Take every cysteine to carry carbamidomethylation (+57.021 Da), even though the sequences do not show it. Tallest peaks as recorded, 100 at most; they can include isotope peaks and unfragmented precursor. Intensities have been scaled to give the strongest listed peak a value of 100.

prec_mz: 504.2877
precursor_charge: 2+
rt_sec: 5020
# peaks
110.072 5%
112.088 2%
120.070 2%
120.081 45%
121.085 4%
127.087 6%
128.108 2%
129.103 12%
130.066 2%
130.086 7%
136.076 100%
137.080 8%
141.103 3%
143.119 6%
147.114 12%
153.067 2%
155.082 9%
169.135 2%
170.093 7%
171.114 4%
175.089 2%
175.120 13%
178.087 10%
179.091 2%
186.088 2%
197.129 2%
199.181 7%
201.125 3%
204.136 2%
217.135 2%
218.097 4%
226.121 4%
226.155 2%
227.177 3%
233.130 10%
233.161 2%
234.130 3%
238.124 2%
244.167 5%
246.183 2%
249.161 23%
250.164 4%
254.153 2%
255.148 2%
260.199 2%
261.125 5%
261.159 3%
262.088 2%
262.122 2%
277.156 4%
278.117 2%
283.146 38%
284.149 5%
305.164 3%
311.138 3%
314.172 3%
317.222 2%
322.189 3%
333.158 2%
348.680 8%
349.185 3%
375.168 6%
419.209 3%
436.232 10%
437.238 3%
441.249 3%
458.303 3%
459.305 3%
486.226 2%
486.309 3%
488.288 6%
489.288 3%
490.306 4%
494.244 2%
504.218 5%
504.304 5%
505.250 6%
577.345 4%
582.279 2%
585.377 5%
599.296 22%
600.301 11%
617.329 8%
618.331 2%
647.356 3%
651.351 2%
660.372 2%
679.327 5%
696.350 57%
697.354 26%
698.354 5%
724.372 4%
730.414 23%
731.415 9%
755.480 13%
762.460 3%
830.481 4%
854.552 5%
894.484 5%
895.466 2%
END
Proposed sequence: LGLM[Oxidation]SPFVK [0.90]
Monoisotopic mass: 1006.5521 Da
Mass error: +8.6 ppm
Cleavages seen: 7 of 8
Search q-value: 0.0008
From protein: Dihydrolipoyllysine-residue succinyltransferase component of 2-oxoglutarate dehydrogenase complex, mitochondrial (A0A8R2R8L7)
Position in protein: 292-300
Order taken from the database: P6-F7
Fragment annotation:
147.114,y1
246.183,y2
490.306,y4
577.345,y5
724.372,y6
894.484,y8
171.114,b2
129.103,y1-18
130.086,y1-17
660.372,y6-64
830.481,y8-64
143.119,a2
120.081,immonium F
121.085,immonium F+i

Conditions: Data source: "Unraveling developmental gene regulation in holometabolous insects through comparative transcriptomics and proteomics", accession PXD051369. The sample material stems from Bombyx mori. Sample conditions: material: whole animal; time: egg, freshly laid (white); stage: egg. The peptides result from digestion with trypsin. The measurements used Orbitrap Exploris 480 as the mass spectrometer and HCD for fragmentation.